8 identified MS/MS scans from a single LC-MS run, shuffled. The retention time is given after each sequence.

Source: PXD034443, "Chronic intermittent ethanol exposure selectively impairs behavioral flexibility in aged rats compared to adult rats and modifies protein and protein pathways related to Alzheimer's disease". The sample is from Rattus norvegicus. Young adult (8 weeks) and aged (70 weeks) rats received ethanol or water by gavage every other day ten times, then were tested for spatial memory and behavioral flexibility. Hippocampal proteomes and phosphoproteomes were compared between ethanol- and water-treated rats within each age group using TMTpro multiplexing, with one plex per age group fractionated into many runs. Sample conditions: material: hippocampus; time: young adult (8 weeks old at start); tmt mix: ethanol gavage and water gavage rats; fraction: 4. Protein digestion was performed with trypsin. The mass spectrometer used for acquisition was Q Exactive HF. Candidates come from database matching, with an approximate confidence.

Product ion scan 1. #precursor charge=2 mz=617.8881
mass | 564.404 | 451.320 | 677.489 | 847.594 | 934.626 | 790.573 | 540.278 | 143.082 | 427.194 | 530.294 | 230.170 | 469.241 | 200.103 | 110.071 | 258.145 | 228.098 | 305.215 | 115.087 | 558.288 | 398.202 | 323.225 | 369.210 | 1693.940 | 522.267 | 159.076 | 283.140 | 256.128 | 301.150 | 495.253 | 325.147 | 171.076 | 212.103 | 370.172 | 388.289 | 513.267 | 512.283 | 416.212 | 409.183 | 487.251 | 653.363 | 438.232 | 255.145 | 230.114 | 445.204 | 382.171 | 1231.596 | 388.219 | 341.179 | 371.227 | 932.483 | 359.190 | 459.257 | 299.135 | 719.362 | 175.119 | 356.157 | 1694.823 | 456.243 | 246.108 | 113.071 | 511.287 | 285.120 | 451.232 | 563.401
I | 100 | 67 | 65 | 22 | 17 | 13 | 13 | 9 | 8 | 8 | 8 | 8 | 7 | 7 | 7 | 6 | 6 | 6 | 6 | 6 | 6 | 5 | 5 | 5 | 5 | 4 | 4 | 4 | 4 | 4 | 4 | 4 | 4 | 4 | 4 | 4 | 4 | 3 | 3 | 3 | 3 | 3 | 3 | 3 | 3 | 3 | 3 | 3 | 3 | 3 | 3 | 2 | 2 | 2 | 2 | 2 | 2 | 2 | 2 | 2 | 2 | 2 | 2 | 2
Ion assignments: 564.404 -> y2; 451.320 -> y1; 677.489 -> y3; 847.594 -> y5; 934.626 -> y6; 790.573 -> y4; 540.278 -> b7-H2O; 143.082 -> b2; 427.194 -> b6-H2O; 530.294 -> a7; 200.103 -> b3; 258.145 -> internal-SGL; 228.098 -> internal-GTS-H2O; 305.215 -> intact tag; 115.087 -> a2; 558.288 -> b7; 159.076 -> internal-GT; 283.140 -> b4-H2O; 301.150 -> b4; 212.103 -> internal-AGT-H2O; 370.172 -> b5-H2O; 653.363 -> b8-H2O; 230.114 -> internal-AGT; 445.204 -> b6; 371.227 -> internal-SGLI; 359.190 -> internal-TSGL; 246.108 -> internal-GTS
Match: AAGTSGLILK[TMTpro] [99%]
RT: 62.9 min

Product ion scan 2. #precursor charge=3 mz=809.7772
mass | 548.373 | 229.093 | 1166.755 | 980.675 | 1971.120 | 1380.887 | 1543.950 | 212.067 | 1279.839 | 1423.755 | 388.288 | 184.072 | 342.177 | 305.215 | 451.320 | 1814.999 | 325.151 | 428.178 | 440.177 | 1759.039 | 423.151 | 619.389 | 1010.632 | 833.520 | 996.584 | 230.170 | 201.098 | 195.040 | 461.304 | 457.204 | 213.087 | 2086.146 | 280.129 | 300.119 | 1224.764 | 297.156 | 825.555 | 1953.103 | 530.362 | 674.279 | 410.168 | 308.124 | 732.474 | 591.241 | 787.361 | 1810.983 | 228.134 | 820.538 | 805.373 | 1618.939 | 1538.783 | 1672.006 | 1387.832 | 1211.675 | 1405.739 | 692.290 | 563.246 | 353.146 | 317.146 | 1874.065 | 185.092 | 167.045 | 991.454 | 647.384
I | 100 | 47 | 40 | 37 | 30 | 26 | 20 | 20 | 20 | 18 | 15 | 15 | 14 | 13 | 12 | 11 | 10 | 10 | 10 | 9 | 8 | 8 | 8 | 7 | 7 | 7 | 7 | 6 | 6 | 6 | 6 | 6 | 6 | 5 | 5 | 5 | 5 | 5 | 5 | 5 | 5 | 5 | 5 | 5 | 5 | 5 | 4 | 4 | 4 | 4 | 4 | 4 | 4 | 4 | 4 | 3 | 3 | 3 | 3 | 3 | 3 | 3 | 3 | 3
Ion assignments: 548.373 -> y2; 229.093 -> b2; 1166.755 -> y4; 980.675 -> y3; 1971.120 -> y11; 1380.887 -> y6; 1543.950 -> y7; 212.067 -> b2-NH3; 1279.839 -> y5; 342.177 -> b3; 305.215 -> intact tag; 451.320 -> y1; 325.151 -> b3-NH3; 428.178 -> internal-PDSQ; 440.177 -> b4-NH3; 1759.039 -> y9; 619.389 -> internal-WK[TMTpro]; 833.520 -> internal-TLWK[TMTpro]; 201.098 -> a2; 457.204 -> b4; 213.087 -> internal-DP; 2086.146 -> y12; 300.119 -> internal-PDS; 1953.103 -> y11-H2O; 530.362 -> y2-H2O; 732.474 -> internal-LWK[TMTpro]; 591.241 -> internal-PDSQY; 228.134 -> internal-NL; 1672.006 -> y8; 692.290 -> internal-PDSQYT; 1874.065 -> y10; 185.092 -> internal-DP-CO
Match: NNLDPDSQYTLWK[TMTpro]PK[TMTpro] [99%]
RT: 75.5 min

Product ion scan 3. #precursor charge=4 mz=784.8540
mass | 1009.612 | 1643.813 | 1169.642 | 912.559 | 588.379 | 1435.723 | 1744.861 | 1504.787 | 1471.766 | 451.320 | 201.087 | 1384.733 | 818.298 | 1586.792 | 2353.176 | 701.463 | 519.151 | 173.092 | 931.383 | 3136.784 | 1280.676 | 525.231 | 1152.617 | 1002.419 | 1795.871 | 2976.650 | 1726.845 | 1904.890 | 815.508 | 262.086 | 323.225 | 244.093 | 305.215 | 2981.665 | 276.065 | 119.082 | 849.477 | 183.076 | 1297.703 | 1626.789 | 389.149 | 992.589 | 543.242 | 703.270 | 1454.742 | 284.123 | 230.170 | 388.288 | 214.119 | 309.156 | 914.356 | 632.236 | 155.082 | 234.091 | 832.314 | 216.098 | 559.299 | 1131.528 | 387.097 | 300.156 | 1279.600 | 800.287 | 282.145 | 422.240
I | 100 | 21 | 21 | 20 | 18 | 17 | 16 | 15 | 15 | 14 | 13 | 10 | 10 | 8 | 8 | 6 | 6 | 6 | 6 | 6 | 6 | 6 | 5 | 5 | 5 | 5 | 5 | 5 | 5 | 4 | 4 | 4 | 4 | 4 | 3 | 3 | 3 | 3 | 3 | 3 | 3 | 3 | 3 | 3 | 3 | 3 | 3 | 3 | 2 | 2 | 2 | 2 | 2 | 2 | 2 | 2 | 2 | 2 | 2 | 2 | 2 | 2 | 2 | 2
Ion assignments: 1009.612 -> y6; 1643.813 -> y12; 1169.642 -> y7; 912.559 -> y5; 588.379 -> y2; 1744.861 -> y13; 1471.766 -> y10; 451.320 -> y1; 201.087 -> b2; 1384.733 -> y9; 818.298 -> b7; 1586.792 -> y11; 701.463 -> y3; 519.151 -> internal-NEC[Carbamidomethyl]D; 173.092 -> a2; 931.383 -> b8; 1280.676 -> y8-NH3; 525.231 -> b5-H2O; 1152.617 -> y7-NH3; 1002.419 -> b9; 1726.845 -> y13-H2O; 1904.890 -> y14; 815.508 -> y4; 262.086 -> internal-TC[Carbamidomethyl]; 244.093 -> internal-NE; 305.215 -> intact tag; 276.065 -> internal-C[Carbamidomethyl]D; 183.076 -> b2-H2O; 1297.703 -> y8; 1626.789 -> y12-NH3; 389.149 -> internal-C[Carbamidomethyl]DI; 992.589 -> y6-NH3; 543.242 -> b5; 703.270 -> b6; 1454.742 -> y10-NH3; 214.119 -> internal-VN; 309.156 -> internal-PPN; 914.356 -> b8-NH3; 234.091 -> internal-TC[Carbamidomethyl]-CO; 216.098 -> internal-SQ; 559.299 -> internal-PPNLH; 300.156 -> b3; 800.287 -> b7-H2O; 282.145 -> b3-H2O; 422.240 -> internal-PPNL
Match: EAVNEC[Carbamidomethyl]DIAETC[Carbamidomethyl]TGDSSQC[Carbamidomethyl]PPNLHK[TMTpro] [99%]
RT: 55.4 min

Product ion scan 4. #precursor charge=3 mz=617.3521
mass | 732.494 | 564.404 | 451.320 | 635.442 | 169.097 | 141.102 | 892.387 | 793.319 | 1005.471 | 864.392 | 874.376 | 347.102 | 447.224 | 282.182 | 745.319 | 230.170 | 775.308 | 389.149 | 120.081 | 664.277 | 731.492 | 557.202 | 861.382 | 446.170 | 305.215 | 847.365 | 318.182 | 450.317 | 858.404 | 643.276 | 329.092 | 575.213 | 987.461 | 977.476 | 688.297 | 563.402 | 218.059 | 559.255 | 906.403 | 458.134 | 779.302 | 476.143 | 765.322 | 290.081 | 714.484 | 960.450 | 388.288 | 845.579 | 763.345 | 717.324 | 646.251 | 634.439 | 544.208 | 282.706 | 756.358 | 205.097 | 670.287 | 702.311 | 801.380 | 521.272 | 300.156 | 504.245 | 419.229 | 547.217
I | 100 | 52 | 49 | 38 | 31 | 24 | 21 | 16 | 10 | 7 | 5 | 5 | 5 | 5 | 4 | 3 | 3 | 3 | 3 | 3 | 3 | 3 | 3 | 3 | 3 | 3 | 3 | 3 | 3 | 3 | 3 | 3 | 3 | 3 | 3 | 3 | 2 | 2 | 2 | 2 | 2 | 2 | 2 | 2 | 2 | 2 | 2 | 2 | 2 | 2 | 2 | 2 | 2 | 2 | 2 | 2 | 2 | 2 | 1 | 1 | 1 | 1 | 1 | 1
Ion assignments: 732.494 -> y4; 564.404 -> y2; 451.320 -> y1; 635.442 -> y3; 169.097 -> internal-PA; 141.102 -> internal-PA-CO; 892.387 -> b8; 793.319 -> b7; 1005.471 -> b9; 864.392 -> a8; 874.376 -> b8-H2O; 347.102 -> internal-EGC[Carbamidomethyl]; 447.224 -> b4; 282.182 -> internal-IPA; 775.308 -> b7-H2O; 389.149 -> internal-C[Carbamidomethyl]EV; 120.081 -> immonium F; 664.277 -> b6; 446.170 -> internal-GC[Carbamidomethyl]EV; 305.215 -> intact tag; 318.182 -> b3; 329.092 -> internal-EGC[Carbamidomethyl]-H2O; 987.461 -> b9-H2O; 977.476 -> a9; 218.059 -> internal-GC[Carbamidomethyl]; 476.143 -> internal-EGC[Carbamidomethyl]E; 765.322 -> a7; 290.081 -> internal-C[Carbamidomethyl]E; 714.484 -> y4-H2O; 845.579 -> y5; 282.706 -> y2++; 205.097 -> b2; 300.156 -> internal-GLE; 504.245 -> b5; 419.229 -> a4
Match: FGLEGC[Carbamidomethyl]EVLIPALK[TMTpro] [99%]
RT: 101.0 min

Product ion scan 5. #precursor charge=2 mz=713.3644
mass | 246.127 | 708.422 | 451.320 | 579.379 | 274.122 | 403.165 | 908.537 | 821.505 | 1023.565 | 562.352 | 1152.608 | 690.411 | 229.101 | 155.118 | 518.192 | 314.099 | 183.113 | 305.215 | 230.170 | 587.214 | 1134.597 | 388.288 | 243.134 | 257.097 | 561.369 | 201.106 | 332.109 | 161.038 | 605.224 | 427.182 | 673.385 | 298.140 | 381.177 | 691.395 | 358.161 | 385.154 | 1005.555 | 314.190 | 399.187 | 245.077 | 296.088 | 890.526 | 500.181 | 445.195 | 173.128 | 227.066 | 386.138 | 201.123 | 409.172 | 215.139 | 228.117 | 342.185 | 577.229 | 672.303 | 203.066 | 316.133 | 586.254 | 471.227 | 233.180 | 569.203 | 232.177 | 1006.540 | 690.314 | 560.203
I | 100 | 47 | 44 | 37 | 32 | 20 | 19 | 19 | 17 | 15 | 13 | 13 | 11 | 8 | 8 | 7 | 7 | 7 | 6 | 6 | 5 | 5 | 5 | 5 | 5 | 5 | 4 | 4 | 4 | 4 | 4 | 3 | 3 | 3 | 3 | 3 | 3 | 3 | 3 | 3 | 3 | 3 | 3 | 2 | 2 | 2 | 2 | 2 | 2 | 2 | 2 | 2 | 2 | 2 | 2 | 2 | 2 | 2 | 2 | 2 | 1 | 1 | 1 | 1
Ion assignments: 246.127 -> a2; 708.422 -> y3; 451.320 -> y1; 579.379 -> y2; 274.122 -> b2; 403.165 -> b3; 908.537 -> y5; 821.505 -> y4; 1023.565 -> y6; 562.352 -> y2-NH3; 1152.608 -> y7; 690.411 -> y3-H2O; 518.192 -> b4; 314.099 -> internal-EDS-H2O; 183.113 -> internal-SL-H2O; 305.215 -> intact tag; 587.214 -> b5-H2O; 1134.597 -> y7-H2O; 243.134 -> internal-LE; 561.369 -> y2-H2O; 332.109 -> internal-EDS; 605.224 -> b5; 691.395 -> y3-NH3; 358.161 -> internal-LED; 385.154 -> b3-H2O; 1005.555 -> y6-H2O; 245.077 -> internal-ED; 890.526 -> y5-H2O; 500.181 -> b4-H2O; 445.195 -> internal-LEDS; 173.128 -> internal-SL-CO; 227.066 -> internal-ED-H2O; 201.123 -> internal-SL; 215.139 -> internal-LE-CO; 577.229 -> a5; 203.066 -> internal-DS; 1006.540 -> y6-NH3
Match: C[Carbamidomethyl]LEDSLEQK[TMTpro] [99%]
RT: 52.3 min

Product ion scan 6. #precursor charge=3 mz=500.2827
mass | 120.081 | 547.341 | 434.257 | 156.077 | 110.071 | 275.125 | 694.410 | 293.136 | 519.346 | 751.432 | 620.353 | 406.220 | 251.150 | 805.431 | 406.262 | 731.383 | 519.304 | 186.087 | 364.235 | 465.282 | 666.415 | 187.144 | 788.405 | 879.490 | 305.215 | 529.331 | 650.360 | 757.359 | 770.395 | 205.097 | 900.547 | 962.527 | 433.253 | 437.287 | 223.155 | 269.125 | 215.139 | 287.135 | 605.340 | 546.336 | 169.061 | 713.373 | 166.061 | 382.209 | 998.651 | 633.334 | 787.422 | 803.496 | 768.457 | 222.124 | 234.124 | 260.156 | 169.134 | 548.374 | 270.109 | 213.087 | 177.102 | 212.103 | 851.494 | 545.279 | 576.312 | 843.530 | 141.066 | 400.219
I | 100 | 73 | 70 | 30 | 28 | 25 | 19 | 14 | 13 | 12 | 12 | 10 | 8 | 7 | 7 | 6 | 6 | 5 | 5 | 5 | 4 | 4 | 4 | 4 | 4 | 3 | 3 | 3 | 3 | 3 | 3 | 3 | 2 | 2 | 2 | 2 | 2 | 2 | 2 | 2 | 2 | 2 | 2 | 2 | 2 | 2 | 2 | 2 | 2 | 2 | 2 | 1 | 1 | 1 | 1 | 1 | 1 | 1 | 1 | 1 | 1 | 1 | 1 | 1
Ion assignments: 120.081 -> immonium F; 547.341 -> b2; 434.257 -> b1; 156.077 -> y1; 110.071 -> immonium H; 275.125 -> y2-H2O; 694.410 -> b3; 293.136 -> y2; 519.346 -> a2; 751.432 -> b4; 620.353 -> y5; 406.220 -> y3; 251.150 -> internal-IH; 805.431 -> y7; 406.262 -> a1; 731.383 -> y6-NH3; 519.304 -> y4; 186.087 -> internal-GQ; 364.235 -> internal-IIH; 465.282 -> internal-TIIH; 666.415 -> a3; 187.144 -> internal-TI-CO; 788.405 -> y7-NH3; 879.490 -> b5; 305.215 -> intact tag; 529.331 -> b2-H2O; 205.097 -> internal-FG; 962.527 -> b6-H2O; 223.155 -> internal-IH-CO; 269.125 -> internal-GQT-H2O; 215.139 -> internal-TI; 287.135 -> internal-GQT; 787.422 -> y7-H2O; 260.156 -> y4++; 177.102 -> internal-FG-CO; 851.494 -> a5; 400.219 -> internal-GQTI
Match: [TMTpro]-EIFGQTIIHH [99%]
RT: 68.1 min

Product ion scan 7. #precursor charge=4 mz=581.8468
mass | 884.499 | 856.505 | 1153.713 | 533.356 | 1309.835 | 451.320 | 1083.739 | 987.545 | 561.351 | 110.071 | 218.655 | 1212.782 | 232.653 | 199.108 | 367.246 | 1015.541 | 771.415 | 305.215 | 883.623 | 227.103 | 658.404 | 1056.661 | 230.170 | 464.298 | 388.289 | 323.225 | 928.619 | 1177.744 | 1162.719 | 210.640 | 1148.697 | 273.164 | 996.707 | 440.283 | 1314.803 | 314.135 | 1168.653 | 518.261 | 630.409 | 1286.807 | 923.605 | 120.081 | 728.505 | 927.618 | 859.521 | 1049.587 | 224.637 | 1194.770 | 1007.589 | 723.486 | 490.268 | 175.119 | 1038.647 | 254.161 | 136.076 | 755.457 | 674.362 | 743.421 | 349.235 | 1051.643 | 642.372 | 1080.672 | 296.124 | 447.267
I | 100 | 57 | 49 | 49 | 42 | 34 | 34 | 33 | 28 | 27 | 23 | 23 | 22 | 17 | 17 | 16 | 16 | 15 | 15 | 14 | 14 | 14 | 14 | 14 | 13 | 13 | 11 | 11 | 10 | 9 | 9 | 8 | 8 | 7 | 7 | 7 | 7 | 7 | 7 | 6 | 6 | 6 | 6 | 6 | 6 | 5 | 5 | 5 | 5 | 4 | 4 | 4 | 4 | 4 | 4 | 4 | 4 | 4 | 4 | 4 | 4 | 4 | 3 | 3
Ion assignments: 884.499 -> b8; 856.505 -> a8; 533.356 -> a5; 1309.835 -> y6; 451.320 -> y1; 1083.739 -> y4; 987.545 -> a9; 561.351 -> b5; 1212.782 -> y5; 232.653 -> b4++; 199.108 -> internal-PE-CO; 367.246 -> b3; 1015.541 -> b9; 305.215 -> intact tag; 883.623 -> y2; 227.103 -> internal-PE; 658.404 -> b6; 464.298 -> b4; 996.707 -> y3; 314.135 -> internal-PES; 518.261 -> internal-PPPPE; 630.409 -> a6; 859.521 -> internal-PESLK[TMTpro]; 1194.770 -> y5-H2O; 175.119 -> b3-H2O++; 254.161 -> internal-PR; 755.457 -> b7; 349.235 -> b3-H2O; 642.372 -> internal-PRPPPP; 296.124 -> internal-PES-H2O; 447.267 -> b4-NH3
Match: LPRPPPPEMPESLK[TMTpro]K[TMTpro] [99%]
RT: 59.7 min

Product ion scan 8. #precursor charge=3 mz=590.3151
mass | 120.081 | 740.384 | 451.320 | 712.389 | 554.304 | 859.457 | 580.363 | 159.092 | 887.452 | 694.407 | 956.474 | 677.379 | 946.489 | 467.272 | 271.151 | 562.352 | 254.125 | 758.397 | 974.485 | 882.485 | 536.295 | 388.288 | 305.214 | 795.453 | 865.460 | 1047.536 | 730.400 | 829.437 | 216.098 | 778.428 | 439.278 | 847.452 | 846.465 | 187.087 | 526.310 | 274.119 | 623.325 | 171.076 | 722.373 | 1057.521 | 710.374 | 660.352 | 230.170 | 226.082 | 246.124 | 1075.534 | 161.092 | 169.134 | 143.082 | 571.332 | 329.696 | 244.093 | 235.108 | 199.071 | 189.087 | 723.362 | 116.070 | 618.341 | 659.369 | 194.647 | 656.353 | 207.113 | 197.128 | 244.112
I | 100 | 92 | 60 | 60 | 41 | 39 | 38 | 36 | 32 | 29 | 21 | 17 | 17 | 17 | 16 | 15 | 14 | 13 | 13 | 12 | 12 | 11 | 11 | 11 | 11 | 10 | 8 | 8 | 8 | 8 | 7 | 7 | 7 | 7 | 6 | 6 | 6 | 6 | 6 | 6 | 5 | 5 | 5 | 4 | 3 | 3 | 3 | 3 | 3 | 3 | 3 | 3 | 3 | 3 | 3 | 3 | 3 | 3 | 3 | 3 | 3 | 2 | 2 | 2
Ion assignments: 120.081 -> immonium F; 740.384 -> b6; 451.320 -> y1; 712.389 -> a6; 554.304 -> b5; 859.457 -> a7; 580.363 -> y2; 159.092 -> immonium W; 887.452 -> b7; 694.407 -> y3; 956.474 -> b8-H2O; 677.379 -> y3-NH3; 946.489 -> a8; 467.272 -> b4; 271.151 -> b2; 562.352 -> y2-H2O; 254.125 -> b2-NH3; 974.485 -> b8; 882.485 -> y5; 536.295 -> b5-H2O; 305.214 -> intact tag; 795.453 -> y4; 865.460 -> y5-NH3; 1047.536 -> a9; 216.098 -> internal-TN; 778.428 -> y4-NH3; 439.278 -> a4; 526.310 -> a5; 274.119 -> internal-SW; 171.076 -> internal-ST-H2O; 722.373 -> b6-H2O; 1057.521 -> b9-H2O; 226.082 -> internal-NE-H2O; 246.124 -> internal-SW-CO; 1075.534 -> b9; 161.092 -> internal-ST-CO; 169.134 -> internal-PV-CO; 244.093 -> internal-NE; 235.108 -> internal-FS; 189.087 -> internal-ST; 723.362 -> b6-NH3; 207.113 -> internal-FS-CO; 197.128 -> internal-PV
Match: NRPVSWFSTNEK[TMTpro] [99%]
RT: 52.8 min